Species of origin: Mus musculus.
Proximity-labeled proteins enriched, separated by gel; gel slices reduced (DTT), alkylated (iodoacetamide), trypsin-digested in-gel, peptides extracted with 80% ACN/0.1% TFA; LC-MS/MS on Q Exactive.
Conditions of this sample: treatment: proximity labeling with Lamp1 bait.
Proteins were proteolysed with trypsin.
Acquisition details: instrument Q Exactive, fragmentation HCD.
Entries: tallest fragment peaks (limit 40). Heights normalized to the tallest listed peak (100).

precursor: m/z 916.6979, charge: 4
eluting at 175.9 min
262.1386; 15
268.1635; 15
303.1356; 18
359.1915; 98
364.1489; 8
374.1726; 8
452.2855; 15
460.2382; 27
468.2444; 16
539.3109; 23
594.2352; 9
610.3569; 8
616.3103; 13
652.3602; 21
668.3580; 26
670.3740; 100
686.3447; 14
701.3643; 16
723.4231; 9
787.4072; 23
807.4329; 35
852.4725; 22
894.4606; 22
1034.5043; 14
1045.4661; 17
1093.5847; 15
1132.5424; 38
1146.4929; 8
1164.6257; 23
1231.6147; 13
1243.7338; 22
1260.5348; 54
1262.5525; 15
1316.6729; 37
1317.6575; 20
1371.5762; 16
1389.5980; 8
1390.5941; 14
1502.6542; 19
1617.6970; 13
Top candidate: IAPVASALETTFDVVAAFSGVDLEGGTC[+47.9847]SHPLTPDK
Reliability: 0.40
Alternatives: none in contention
Measured neutral mass: 3662.762 Da
What each peak is:
* 262.1386 = y2
* 359.1915 = y3
* 460.2382 = y4
* 670.3740 = y6
* 807.4329 = y7
* 894.4606 = y8
* 1045.4661 = y9
* 1146.4929 = y10
* 1260.5348 = y12
* 1389.5980 = y13
* 1502.6542 = y14
* 1617.6970 = y15
* 452.2855 = b5
* 539.3109 = b6
* 610.3569 = b7
* 852.4725 = b9
* 1316.6729 = b13
* 652.3602 = y6-H2O
* 1371.5762 = y13-H2O
* 268.1635 = int. APV
* 364.1489 = int. TFD
* 1390.5941 = y13 iso1